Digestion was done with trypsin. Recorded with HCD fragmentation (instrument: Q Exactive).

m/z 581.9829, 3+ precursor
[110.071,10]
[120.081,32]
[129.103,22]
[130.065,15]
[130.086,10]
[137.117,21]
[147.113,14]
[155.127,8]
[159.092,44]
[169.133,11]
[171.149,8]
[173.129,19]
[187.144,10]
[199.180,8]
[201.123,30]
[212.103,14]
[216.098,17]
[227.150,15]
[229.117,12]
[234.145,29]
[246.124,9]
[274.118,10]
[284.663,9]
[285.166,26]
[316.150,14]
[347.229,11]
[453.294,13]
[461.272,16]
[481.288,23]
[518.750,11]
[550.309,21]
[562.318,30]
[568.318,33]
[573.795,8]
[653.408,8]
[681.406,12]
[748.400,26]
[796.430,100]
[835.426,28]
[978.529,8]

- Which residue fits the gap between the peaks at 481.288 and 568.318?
  Difference 87.030, in line with serine (S) (residue mass 87.032).

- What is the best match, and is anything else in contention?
  RQPVSLDLSWTNISK
Certainty: high, 99%
Other contenders: nothing close

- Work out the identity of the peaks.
  147.11 y1, 234.15 y2, 347.23 y3, 461.27 y4, 562.32 y5, 748.40 y6, 835.43 y7, 285.17 b2, 481.29 b4, 568.32 b5, 284.66 b5^2+, 681.41 b6, 796.43 b7, 129.10 y1-H2O, 130.09 y1-NH3, 550.31 b5-H2O, 978.53 b9-H2O, 453.29 a4, 653.41 a6, 173.13 int. SL-CO, 201.12 int. SL, 216.10 int. TN, 229.12 int. LD, 246.12 int. SW-CO, 274.12 int. SW, 316.15 int. SLD, 159.09 imm(W)